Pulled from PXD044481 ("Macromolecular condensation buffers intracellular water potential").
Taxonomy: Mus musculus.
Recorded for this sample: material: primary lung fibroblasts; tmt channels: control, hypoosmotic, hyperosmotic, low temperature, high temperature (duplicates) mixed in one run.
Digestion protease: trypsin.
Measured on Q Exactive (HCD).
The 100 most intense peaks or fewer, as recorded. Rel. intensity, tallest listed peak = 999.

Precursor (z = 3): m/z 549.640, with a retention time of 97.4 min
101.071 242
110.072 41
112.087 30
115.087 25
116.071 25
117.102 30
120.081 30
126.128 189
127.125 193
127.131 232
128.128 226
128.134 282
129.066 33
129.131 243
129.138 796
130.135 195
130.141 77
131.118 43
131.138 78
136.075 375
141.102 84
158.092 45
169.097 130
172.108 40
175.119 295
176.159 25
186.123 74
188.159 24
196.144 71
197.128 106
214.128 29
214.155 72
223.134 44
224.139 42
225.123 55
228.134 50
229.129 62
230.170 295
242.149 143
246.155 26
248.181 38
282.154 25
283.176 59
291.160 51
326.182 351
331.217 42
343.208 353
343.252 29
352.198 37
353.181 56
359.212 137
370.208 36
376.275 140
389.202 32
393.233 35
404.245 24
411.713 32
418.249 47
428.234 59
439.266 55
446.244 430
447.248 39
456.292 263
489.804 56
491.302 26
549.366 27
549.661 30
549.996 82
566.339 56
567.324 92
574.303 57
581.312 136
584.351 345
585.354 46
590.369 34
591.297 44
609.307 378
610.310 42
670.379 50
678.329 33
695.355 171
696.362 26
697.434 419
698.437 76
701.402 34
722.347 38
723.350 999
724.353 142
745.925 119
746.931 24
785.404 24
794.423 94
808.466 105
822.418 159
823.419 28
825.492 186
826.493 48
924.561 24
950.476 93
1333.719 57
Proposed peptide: [TMT6plex]-ESYNVQLQLPAR, 0.99
Formula: C70[13C]4H120N19[15N]O22 | Order taken from the database: none
Ion assignments: 175.119 y1, 246.155 y2, 343.208 y3, 172.108 y3²⁺, 456.292 y4, 584.351 y5, 697.434 y6, 825.492 y7, 924.561 y8, 359.212 b1, 446.244 b2, 609.307 b3, 723.350 b4, 822.418 b5, 950.476 b6, 158.092 y1-NH3, 229.129 y2-NH3, 326.182 y3-NH3, 439.266 y4-NH3, 567.324 y5-NH3, 808.466 y7-NH3, 428.234 b2-H2O, 591.297 b3-H2O, 331.217 a1, 418.249 a2, 581.312 a3, 695.355 a4, 794.423 a5, 141.102 int PA-CO, 169.097 int PA, 214.155 int QL-CO, 228.134 int VQ, 242.149 int QL, 370.208 int QLQ, 101.071 imm(Q), 112.087 imm(R-NH3), 136.075 imm(Y), 230.170 cleaved tag, 126.128 reporter, 127.125 reporter, 127.131 reporter, 128.128 reporter, 128.134 reporter, 129.131 reporter, 129.138 reporter, 130.135 reporter, 130.141 reporter, 131.138 reporter, 447.248 b2 13C, 585.354 y5 13C, 610.310 b3 13C, 696.362 a4 13C, 698.437 y6 13C, 724.353 b4 13C, 823.419 b5 13C, 826.493 y7 13C